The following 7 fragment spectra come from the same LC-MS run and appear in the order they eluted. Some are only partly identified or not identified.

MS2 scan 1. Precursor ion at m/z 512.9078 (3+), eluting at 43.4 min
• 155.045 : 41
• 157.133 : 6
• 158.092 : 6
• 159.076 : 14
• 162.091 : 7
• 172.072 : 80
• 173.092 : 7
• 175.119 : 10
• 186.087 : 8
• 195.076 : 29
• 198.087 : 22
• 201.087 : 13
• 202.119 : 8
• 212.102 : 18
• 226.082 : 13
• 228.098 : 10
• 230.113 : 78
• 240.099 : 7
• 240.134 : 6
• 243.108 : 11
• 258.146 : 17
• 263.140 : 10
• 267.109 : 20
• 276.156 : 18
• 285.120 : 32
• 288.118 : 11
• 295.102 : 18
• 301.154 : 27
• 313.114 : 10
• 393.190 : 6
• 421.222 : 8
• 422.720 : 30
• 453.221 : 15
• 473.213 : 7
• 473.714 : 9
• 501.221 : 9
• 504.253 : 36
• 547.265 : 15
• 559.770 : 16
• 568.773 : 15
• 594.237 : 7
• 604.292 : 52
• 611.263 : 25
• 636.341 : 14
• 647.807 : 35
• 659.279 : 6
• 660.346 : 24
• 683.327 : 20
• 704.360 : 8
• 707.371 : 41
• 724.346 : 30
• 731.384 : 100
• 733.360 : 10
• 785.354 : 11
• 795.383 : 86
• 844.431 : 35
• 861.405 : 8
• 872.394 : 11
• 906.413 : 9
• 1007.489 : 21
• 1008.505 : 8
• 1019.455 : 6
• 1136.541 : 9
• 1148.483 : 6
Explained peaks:
  276.156 y2
  636.341 y5
  707.371 y6
  844.431 y7
  422.720 y7(2+)
  1007.489 y8
  504.253 y8(2+)
  1136.541 y9
  568.773 y9(2+)
  604.292 y10(2+)
  647.807 y11(2+)
  683.327 y12(2+)
  172.072 b2
  243.108 b3
  258.146 y2-H2O
  559.770 y9-H2O(2+)
  155.045 b2-NH3
  226.082 b3-NH3
  313.114 b4-NH3
  212.102 int. ASA-H2O
  230.113 int. ASA
  288.118 int. SAE
Hits:
  GNASAEYHANVFEK, 0.99
Measured neutral mass: 1535.702 Da | Order not fixed by the main ion series: G1-N2, N10-F12, E13-K14

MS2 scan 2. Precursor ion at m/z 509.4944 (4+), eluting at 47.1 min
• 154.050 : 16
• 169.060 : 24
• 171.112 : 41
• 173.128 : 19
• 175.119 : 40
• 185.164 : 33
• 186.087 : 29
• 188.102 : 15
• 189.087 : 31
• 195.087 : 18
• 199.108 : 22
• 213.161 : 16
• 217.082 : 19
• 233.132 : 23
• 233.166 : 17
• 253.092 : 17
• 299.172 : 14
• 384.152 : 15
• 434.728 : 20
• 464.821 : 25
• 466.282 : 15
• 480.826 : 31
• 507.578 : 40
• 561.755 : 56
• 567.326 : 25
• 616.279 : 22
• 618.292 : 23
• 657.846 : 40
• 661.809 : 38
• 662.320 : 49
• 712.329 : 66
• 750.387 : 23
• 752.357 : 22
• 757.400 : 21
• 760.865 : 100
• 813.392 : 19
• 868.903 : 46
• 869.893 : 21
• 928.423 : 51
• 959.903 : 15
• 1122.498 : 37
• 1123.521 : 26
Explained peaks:
  175.119 y1
  466.282 y3
  567.326 y4
  813.392 y6
  928.423 y7
  1122.498 y9
  561.755 y9(2+)
  618.292 y10(2+)
  661.809 y11(2+)
  712.329 y12(2+)
  760.865 y13(2+)
  507.578 y13(3+)
  868.903 y15(2+)
  171.112 b2
  299.172 b3
  752.357 y13-NH3(2+)
  186.087 int. GQ
  189.087 int. TS
  195.087 int. GH
  199.108 int. PT
  217.082 int. SE
  253.092 int. HD
Hits:
  LGQSEPTSIGHDMDTYKR, 0.50
  LGQSEPTSLGHDMDTYKR, 0.50
Measured neutral mass: 2033.948 Da

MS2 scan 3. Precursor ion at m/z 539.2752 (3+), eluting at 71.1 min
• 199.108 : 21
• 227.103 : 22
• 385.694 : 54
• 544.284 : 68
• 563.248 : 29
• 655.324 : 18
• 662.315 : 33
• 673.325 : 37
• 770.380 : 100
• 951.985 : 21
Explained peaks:
  544.284 y5
  673.325 y6
  770.380 y7
  385.694 y7(2+)
  563.248 b5
  662.315 b6
  199.108 int. TP
  227.103 int. PE
Hits:
  QFTDAVLAPEGTPNR, 0.90
Measured neutral mass: 1614.804 Da | Order not fixed by the main ion series: Q1-A5, L7-A8, G11-R15

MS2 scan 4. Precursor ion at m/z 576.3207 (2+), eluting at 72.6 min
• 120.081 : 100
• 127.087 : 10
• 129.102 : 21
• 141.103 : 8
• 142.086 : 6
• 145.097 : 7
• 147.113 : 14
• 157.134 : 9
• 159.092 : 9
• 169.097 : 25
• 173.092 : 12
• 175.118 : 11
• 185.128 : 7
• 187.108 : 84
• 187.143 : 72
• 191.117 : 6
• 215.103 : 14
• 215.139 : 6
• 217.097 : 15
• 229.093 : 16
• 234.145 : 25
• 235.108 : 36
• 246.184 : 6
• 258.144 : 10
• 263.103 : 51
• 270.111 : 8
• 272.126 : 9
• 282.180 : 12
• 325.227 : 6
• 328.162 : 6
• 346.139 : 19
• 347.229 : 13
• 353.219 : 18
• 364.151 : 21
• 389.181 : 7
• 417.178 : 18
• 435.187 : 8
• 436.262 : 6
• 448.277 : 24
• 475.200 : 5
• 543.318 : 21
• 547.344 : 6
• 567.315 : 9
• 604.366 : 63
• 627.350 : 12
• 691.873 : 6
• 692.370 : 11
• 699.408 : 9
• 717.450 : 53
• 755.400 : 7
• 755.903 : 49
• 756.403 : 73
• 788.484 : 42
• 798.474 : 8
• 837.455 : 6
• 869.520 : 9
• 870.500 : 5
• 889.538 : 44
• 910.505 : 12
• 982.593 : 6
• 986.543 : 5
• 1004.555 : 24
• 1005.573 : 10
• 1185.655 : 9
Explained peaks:
  147.113 y1
  234.145 y2
  347.229 y3
  448.277 y4
  547.344 y5
  604.366 y6
  717.450 y7
  788.484 y8
  889.538 y9
  1004.555 y10
  263.103 b2
  364.151 b3
  435.187 b4
  129.102 y1-H2O
  436.262 y9-H2O(2+)
  986.543 y10-H2O
  346.139 b3-H2O
  417.178 b4-H2O
  235.108 a2
  567.315 parent-H2O(2+)
  145.097 int. TA-CO
  157.134 int. AI-CO
  173.092 int. TA
  185.128 int. AI
  187.143 int. TI-CO
  215.139 int. TI
  258.144 int. GVT
  120.081 F immonium
Hits:
  FDTAIGVTISK, 0.99
Measured neutral mass: 1150.627 Da | Order not fixed by the main ion series: none

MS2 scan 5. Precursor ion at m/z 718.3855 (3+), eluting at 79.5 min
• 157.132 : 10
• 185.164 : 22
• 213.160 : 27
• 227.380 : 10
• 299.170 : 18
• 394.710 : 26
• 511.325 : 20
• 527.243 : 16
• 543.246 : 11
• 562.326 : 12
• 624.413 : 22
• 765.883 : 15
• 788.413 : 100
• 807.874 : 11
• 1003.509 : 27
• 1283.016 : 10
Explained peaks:
  562.326 y6
  788.413 y8
  394.710 y8(2+)
  1003.509 y10
  213.160 b2
  511.325 b5
  624.413 b6
  185.164 a2
  299.170 int. IAN
  527.243 int. PDSVQ
  543.246 int. PESSAA
Hits:
  LVIANIPDSVQSQPESSAAVK, 0.90
Measured neutral mass: 2152.135 Da | Order not fixed by the main ion series: L1-V2, I3-N5, P7-Q11, S12-Q13, P14-E15, S16-K21

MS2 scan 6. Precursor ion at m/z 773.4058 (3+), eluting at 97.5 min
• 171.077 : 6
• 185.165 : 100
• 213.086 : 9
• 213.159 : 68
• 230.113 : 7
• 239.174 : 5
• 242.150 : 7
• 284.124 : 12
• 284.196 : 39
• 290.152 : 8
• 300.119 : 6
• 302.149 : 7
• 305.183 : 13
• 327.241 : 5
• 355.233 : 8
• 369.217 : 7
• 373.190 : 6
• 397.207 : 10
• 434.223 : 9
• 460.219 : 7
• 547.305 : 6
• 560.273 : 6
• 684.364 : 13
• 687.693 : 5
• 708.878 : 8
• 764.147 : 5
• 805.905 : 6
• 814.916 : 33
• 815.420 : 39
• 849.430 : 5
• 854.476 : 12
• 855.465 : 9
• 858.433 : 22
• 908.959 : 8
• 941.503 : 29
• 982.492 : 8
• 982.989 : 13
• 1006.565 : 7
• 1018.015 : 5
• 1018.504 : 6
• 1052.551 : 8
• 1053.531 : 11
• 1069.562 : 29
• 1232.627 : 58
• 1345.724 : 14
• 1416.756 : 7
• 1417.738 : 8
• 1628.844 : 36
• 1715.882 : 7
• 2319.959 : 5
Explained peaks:
  305.183 y3
  434.223 y4
  547.305 y5
  684.364 y6
  854.476 y8
  941.503 y9
  1069.562 y10
  1232.627 y11
  1345.724 y12
  1416.756 y13
  708.878 y13(2+)
  1628.844 y15
  814.916 y15(2+)
  1715.882 y16
  858.433 y16(2+)
  908.959 y17(2+)
  982.492 y18(2+)
  1018.015 y19(2+)
  1053.531 y20(2+)
  213.159 b2
  284.196 b3
  355.233 b4
  1052.551 y10-NH3
  805.905 y15-H2O(2+)
  849.430 y16-H2O(2+)
  185.165 a2
  327.241 a4
  213.086 int. PD
  242.150 int. VAA
  284.124 int. PDA
  290.152 int. AAF
  300.119 int. SPD
  397.207 int. PDAL
  560.273 int. PDALY
  815.420 y15(2+) iso1
  982.989 y18(2+) iso1
Hits:
  LVAAFTSPDALYQSGLHLEGTK, 0.99
Measured neutral mass: 2317.196 Da | Order not fixed by the main ion series: L1-V2, P8-D9, G15-L16, G20-K22

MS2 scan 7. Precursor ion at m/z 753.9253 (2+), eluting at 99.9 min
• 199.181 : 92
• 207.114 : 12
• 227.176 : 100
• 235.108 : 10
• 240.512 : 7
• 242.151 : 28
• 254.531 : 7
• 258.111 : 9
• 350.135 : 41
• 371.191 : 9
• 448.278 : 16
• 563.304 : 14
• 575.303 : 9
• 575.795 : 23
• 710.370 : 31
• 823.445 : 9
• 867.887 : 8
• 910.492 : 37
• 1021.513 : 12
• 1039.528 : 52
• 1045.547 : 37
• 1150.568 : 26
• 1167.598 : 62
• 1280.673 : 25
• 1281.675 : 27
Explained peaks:
  448.278 y4
  563.304 y5
  710.370 y6
  823.445 y7
  910.492 y8
  1039.528 y9
  1167.598 y10
  1280.673 y11
  227.176 b2
  1021.513 y9-H2O
  1150.568 y10-NH3
  575.303 y10-H2O(2+)
  575.795 y10-NH3(2+)
  199.181 a2
  242.151 int. IQ
  258.111 int. QE
  350.135 int. FDS
  371.191 int. IQE
  1281.675 y11 iso1
Hits:
  ILIQESIFDSTIK, 0.99
Measured neutral mass: 1505.836 Da | Order not fixed by the main ion series: S10-K13

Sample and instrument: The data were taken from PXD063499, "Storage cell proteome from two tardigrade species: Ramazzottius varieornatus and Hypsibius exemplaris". The study's record names Ramazzottius varieornatus and Hypsibius exemplaris. Recorded for this sample: material: storage cells; treatment: starved 48 h. The digesting enzyme was trypsin. Fragment spectra were generated by HCD and measured on Orbitrap Exploris 480.